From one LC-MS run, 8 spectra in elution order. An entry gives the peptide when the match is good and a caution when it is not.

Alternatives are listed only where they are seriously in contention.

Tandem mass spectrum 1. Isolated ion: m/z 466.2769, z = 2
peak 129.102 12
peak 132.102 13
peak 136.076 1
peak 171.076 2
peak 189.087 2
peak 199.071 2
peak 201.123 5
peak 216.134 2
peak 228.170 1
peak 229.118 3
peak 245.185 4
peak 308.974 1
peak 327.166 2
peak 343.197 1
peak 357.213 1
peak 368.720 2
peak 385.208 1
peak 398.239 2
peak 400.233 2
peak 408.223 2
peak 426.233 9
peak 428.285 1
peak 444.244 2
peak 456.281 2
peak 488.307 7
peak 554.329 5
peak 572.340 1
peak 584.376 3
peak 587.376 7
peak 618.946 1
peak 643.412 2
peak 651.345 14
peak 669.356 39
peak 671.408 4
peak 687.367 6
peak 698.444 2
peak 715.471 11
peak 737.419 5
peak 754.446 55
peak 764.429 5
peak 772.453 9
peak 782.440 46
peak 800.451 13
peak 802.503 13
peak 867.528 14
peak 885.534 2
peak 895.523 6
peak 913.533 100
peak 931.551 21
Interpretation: ESKVKDIL (confident, 99%)
Intensity explained: 47%; Bond coverage: 7 of 7; Taxon: Homo sapiens; Measured neutral mass: 930.539 Da
Ion assignments: {"y1": 132.10, "a2": 189.09, "b2-H2O": 199.07, "y2": 245.19, "b3-H2O": 327.17, "internal-VKD": 343.20, "internal-KDI": 357.21, "b4-H2O": 426.23, "b4": 444.24, "internal-VKDI": 456.28, "y4": 488.31, "b5-H2O": 554.33, "b5": 572.34, "y5": 587.38, "b6-H2O": 669.36, "b6": 687.37, "y6-NH3": 698.44, "y6": 715.47, "a7": 772.45, "b7-H2O": 782.44, "b7": 800.45, "y7": 802.50, "precursor": 931.55}

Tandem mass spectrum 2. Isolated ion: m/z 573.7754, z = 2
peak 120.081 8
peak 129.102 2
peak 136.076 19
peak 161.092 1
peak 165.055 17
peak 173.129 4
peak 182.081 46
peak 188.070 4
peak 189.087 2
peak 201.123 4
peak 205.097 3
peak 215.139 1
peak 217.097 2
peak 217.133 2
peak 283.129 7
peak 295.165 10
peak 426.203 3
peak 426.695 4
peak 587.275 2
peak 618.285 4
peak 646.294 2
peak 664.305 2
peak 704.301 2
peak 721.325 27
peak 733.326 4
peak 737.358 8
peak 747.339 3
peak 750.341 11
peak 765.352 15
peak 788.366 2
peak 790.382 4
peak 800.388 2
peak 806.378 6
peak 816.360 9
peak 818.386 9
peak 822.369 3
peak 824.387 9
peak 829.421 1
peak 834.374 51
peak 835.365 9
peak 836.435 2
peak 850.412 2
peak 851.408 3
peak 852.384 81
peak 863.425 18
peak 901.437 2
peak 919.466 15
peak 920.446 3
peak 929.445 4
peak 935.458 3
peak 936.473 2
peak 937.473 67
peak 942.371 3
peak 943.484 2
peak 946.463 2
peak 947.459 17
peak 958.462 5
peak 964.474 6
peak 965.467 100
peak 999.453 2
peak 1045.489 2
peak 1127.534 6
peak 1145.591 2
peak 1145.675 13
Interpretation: TSERGSFSLY (confident, 98%)
Intensity explained: 69%; Bond coverage: 7 of 9; Taxon: Homo sapiens; Measured neutral mass: 1145.536 Da
Ion assignments: {"Imm-F": 120.08, "Imm-Y": 136.08, "a2": 161.09, "internal-SL-CO": 173.13, "y1": 182.08, "b2": 189.09, "internal-SL": 201.12, "y2": 295.17, "b8²⁺": 426.70, "b6": 618.29, "a7": 737.36, "b7-H2O": 747.34, "b7": 765.35, "a8": 824.39, "y7": 829.42, "b8-H2O": 834.37, "b8-NH3": 835.37, "b8": 852.38, "a9": 937.47, "b9-H2O": 947.46, "y8": 958.46, "b9": 965.47, "y9": 1045.49}

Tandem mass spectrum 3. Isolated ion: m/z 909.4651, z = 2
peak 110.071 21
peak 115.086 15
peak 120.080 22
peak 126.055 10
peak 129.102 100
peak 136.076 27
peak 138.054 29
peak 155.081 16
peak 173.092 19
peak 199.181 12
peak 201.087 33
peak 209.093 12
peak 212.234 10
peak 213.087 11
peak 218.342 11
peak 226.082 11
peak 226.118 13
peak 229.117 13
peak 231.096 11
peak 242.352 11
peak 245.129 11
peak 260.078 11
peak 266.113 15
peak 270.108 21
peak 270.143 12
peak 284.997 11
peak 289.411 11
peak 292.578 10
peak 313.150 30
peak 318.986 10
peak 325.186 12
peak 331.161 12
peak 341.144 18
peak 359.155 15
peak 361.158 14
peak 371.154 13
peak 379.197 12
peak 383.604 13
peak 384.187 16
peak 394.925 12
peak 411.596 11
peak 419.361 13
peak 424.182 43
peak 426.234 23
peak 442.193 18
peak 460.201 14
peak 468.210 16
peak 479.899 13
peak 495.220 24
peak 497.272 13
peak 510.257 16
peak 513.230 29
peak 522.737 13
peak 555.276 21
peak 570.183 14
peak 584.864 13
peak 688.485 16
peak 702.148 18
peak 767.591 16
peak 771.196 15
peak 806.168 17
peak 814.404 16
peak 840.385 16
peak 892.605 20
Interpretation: none found
Measured neutral mass: 1816.916 Da

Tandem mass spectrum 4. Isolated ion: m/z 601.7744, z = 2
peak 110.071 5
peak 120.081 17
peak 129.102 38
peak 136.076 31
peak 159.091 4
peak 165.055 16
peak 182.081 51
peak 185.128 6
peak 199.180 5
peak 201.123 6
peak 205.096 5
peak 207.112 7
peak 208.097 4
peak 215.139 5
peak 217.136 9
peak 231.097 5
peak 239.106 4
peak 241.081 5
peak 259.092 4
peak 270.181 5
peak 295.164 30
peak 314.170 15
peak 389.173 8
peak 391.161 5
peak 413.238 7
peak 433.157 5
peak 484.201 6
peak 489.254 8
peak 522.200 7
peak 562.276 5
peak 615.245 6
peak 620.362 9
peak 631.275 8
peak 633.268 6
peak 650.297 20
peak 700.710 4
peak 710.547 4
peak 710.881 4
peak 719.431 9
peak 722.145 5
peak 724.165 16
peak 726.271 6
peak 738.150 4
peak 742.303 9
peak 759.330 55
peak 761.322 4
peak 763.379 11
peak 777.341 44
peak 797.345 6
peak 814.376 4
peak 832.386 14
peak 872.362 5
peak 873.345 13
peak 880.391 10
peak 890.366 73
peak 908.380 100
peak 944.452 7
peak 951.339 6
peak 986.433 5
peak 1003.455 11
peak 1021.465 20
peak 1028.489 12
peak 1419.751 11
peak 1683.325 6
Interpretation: EEKDFQMLY (fairly confident, 90%)
Intensity explained: 58%; Bond coverage: 4 of 8; Taxon: Homo sapiens; Measured neutral mass: 1201.534 Da
Ion assignments: {"Imm-F": 120.08, "Imm-Y": 136.08, "y1": 182.08, "a2": 231.10, "b2-H2O": 241.08, "b2": 259.09, "y2": 295.16, "b6²⁺": 389.17, "internal-DFQ": 391.16, "b4-H2O": 484.20, "internal-DFQM": 522.20, "b5-H2O": 631.28, "b6-H2O": 759.33, "b6": 777.34, "a7": 880.39, "b7-H2O": 890.37, "b7": 908.38, "y7": 944.45, "b8-H2O": 1003.46, "b8": 1021.47}

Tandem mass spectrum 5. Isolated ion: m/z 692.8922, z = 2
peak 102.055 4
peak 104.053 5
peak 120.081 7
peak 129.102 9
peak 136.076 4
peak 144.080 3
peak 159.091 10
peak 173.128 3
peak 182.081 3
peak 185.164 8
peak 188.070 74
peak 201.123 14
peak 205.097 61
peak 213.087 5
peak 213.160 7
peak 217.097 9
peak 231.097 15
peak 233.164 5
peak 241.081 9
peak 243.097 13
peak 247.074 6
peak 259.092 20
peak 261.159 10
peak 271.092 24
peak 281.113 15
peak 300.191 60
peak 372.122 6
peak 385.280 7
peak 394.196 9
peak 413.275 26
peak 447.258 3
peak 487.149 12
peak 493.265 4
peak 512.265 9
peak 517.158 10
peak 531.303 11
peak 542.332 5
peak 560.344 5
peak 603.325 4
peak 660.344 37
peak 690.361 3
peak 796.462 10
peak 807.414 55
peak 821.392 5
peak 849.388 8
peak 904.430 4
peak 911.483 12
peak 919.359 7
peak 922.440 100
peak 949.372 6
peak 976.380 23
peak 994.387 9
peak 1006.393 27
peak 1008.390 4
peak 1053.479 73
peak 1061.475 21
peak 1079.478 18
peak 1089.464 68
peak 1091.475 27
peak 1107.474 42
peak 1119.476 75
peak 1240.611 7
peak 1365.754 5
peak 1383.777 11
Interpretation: not identified
Measured neutral mass: 1383.770 Da

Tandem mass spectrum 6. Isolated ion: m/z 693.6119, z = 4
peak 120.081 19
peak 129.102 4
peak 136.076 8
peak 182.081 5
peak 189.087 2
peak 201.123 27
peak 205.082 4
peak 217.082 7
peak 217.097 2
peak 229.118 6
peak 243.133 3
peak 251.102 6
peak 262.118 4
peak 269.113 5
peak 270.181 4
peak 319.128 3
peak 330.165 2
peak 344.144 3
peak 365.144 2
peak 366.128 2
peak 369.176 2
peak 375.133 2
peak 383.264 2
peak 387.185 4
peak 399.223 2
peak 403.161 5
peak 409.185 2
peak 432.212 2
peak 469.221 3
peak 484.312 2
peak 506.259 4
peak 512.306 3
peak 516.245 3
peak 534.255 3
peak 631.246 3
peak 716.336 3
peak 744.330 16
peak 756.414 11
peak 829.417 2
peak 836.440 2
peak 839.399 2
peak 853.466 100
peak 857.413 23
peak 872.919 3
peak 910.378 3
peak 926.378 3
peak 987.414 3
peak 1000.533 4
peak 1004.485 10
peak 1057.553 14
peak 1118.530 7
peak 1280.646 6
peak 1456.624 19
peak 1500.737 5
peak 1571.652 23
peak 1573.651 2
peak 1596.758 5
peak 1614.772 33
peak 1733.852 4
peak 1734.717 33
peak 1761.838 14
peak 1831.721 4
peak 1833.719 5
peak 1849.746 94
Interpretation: unknown
Measured neutral mass: 2770.418 Da

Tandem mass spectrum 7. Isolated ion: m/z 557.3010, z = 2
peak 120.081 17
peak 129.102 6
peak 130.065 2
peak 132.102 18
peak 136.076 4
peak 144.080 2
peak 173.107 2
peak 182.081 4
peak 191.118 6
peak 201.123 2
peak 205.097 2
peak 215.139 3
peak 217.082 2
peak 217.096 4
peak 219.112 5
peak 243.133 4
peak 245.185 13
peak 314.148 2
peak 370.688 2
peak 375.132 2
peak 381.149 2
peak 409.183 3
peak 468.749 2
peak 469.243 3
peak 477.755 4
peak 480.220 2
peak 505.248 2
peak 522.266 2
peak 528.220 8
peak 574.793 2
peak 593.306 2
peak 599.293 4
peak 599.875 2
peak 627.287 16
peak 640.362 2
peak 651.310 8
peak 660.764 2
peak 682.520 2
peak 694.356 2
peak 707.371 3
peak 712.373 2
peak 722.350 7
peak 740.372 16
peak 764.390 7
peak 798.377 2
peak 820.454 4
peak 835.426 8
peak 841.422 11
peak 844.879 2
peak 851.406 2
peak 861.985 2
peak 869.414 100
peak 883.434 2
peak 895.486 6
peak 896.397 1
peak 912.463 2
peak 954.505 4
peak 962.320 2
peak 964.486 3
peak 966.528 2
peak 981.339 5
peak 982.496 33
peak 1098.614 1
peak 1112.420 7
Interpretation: FADGHVLELL (fairly confident, 95%)
Intensity explained: 70%; Bond coverage: 7 of 9; Taxon: Homo sapiens; Measured neutral mass: 1112.587 Da
Ion assignments: {"Imm-F": 120.08, "y1": 132.10, "a2": 191.12, "internal-LE-CO": 215.14, "b2": 219.11, "internal-LE": 243.13, "y2": 245.19, "b6²⁺": 314.15, "b7²⁺": 370.69, "internal-ADGH": 381.15, "internal-DGHV": 409.18, "b5": 528.22, "a6": 599.29, "b6": 627.29, "a7": 712.37, "b7": 740.37, "a8": 841.42, "b8-H2O": 851.41, "b8": 869.41, "y8": 895.49, "a9": 954.51, "b9-H2O": 964.49, "y9": 966.53, "b9": 982.50}

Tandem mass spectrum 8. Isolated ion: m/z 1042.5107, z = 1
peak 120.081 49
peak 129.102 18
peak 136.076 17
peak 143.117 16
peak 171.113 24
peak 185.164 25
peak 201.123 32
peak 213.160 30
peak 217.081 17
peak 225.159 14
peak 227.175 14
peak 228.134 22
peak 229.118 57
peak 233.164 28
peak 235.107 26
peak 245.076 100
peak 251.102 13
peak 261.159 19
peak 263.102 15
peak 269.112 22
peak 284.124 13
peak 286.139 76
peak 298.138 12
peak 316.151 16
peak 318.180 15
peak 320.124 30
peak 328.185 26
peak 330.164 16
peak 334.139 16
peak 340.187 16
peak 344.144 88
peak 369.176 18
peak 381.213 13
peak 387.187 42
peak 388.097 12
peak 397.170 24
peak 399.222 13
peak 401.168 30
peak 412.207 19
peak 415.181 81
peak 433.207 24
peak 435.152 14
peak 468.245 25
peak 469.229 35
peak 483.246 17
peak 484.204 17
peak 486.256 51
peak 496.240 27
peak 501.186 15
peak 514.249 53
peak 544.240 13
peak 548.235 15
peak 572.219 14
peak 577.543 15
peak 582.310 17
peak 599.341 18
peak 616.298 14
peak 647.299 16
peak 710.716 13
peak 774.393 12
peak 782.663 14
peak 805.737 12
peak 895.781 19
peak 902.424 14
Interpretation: GLDEVIFSY (fairly confident, 90%)
Intensity explained: 37%; Bond coverage: 5 of 8; Taxon: Homo sapiens; Measured neutral mass: 1041.503 Da
Ion assignments: {"Imm-F": 120.08, "Imm-Y": 136.08, "a2": 143.12, "b2": 171.11, "y2-H2O": 251.10, "y2": 269.11, "b3": 286.14, "internal-DEV": 344.14, "a4": 387.19, "b4-H2O": 397.17, "b4": 415.18, "a5": 486.26, "b5-H2O": 496.24, "b5": 514.25, "b7": 774.39}

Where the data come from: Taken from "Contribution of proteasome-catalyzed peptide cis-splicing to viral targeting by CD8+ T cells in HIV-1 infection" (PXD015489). The sample originates from Homo sapiens. Cells lysed, HLA-I complexes immunoprecipitated with W6/32, peptides acid-eluted, RP-HPLC fractionated (odd/even pools without beta2-microglobulin), label-free LC-MS/MS on Orbitrap Fusion Lumos with de novo sequencing. Sample conditions: strain: C8166; material: T cell line cells; treatment: uninfected; extract: HLA class I-bound peptides (W6/32 immunoprecipitation). Keep in mind that nobody digested this sample with a protease before measuring it. MS used: Orbitrap Fusion Lumos.